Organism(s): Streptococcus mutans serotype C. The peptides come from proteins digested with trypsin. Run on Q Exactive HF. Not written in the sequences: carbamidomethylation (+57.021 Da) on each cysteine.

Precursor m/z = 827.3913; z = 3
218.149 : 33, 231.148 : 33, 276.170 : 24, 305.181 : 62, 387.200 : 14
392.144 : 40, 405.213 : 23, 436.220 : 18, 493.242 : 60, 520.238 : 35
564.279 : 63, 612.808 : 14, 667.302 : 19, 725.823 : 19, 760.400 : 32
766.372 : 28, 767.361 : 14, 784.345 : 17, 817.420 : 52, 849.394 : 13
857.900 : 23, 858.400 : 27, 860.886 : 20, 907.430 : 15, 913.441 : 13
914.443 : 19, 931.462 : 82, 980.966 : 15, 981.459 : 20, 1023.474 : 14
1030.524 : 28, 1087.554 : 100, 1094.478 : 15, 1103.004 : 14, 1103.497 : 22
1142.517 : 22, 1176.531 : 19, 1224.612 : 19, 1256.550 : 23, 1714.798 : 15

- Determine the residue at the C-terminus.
  Lysine, written K.

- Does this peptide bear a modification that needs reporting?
  Negative.

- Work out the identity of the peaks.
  {"y(2)": 218.149, "y(3)": 305.181, "y(4)": 436.220, "y(5)": 493.242, "y(6)": 564.279, "y(8)": 760.400, "y(9)": 817.420, "y(10)": 931.462, "y(11)": 1030.524, "y(12)": 1087.554, "y(13)": 1224.612, "y(13)(2+)": 612.808, "y(17)": 1714.798, "y(17)(2+)": 857.900, "y(18)(2+)": 907.430, "y(19)(2+)": 980.966, "y(21)(2+)": 1103.004, "y(22)(2+)": 1176.531, "b(2)": 276.170, "b(3)": 405.213, "b(4)": 520.238, "b(5)": 667.302, "b(6)": 766.372, "b(7)": 913.441, "b(9)": 1142.517, "b(10)": 1256.550, "b(12)(2+)": 725.823, "b(15)(2+)": 860.886, "y(10)-NH3": 914.443, "y(21)-NH3(2+)": 1094.478, "b(3)-H2O": 387.200, "internal-FED": 392.144, "y(17)(2+) M+1": 858.400, "y(21)(2+) M+1": 1103.497}

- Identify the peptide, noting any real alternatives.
  KFEDFVFNDNHGVNGPVAGMSAK (very strong)

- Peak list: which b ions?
  b2, b3, b4, b5, b6, b7, b9, b10, b12 and b15.

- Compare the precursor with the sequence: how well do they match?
  By calculation the m/z is 827.3936, which means an error of -2.8 ppm.

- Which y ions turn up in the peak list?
  y2, y3, y4, y5, y6, y8, y9, y10, y11, y12, y13, y17, y18, y19, y21 and y22.